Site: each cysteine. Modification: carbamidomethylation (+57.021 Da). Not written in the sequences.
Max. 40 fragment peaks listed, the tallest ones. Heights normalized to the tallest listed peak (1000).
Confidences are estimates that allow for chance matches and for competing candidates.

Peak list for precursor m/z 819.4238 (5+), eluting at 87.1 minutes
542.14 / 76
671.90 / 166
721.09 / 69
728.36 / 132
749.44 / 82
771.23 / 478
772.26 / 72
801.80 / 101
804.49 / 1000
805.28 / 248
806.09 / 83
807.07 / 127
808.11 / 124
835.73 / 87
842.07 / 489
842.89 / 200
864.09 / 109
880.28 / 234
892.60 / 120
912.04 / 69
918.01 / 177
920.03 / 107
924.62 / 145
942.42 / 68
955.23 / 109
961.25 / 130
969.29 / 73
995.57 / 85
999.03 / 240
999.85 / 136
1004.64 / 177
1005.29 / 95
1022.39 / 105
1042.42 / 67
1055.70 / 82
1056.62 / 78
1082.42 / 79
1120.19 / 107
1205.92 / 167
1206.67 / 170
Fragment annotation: y21+++ at 804.49; y24+++ +LNL at 918.01; y27+++ +IME at 1042.42; b10 at 1082.42; b10++ at 542.14; b12++ +ME at 671.90; b13++ +L at 728.36; b15++ +NL at 842.07; b8-H2O or y23+++ at 880.28
Candidate: HLEGMSDQAIMELNLPTGIPIVYELDQN(+0.98)LKPTKPMR
ID confidence: unlikely
Other possibilities: HLEGMSDQAIMELNLPTGIPIVYELDQ(+0.98)NLKPTKPMR (unlikely); HLEGMSDQAIMELN(+0.98)LPTGIPIVYELDQNLKPTKPMR (unlikely)

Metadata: Proteolysis was carried out with trypsin. The peptide ions were fragmented by CID. Fragments were measured at unit resolution, so match them within 0.5 m/z.